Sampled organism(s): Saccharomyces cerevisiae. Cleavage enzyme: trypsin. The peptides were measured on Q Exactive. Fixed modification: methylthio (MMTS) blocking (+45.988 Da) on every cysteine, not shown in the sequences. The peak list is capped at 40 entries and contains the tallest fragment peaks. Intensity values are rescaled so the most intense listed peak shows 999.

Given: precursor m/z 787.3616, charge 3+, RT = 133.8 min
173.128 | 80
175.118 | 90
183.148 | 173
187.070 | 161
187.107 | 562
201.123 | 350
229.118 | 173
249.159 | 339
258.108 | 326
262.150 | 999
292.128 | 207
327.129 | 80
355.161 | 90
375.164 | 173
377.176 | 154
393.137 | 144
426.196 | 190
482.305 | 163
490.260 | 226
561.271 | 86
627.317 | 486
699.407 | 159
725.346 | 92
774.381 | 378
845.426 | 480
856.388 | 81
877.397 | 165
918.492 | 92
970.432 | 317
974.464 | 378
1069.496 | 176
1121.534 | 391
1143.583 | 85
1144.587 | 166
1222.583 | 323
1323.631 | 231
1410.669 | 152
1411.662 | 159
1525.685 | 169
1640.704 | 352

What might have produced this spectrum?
{"SVEGAYIDDSTTFEAFHLDSR": 0.99}

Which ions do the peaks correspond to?
175.118 = y1; 187.070 = int EG; 187.107 = b2; 201.123 = int VE-CO; 229.118 = int VE; 258.108 = int EGA; 262.150 = y2; 292.128 = int GAY; 355.161 = b4-H2O; 377.176 = y3; 426.196 = b5-H2O; 490.260 = y4; 561.271 = y9²⁺; 627.317 = y5; 774.381 = y6; 845.426 = y7; 877.397 = y15²⁺; 974.464 = y8; 1121.534 = y9; 1222.583 = y10; 1323.631 = y11; 1410.669 = y12; 1411.662 = y12+i; 1525.685 = y13; 1640.704 = y14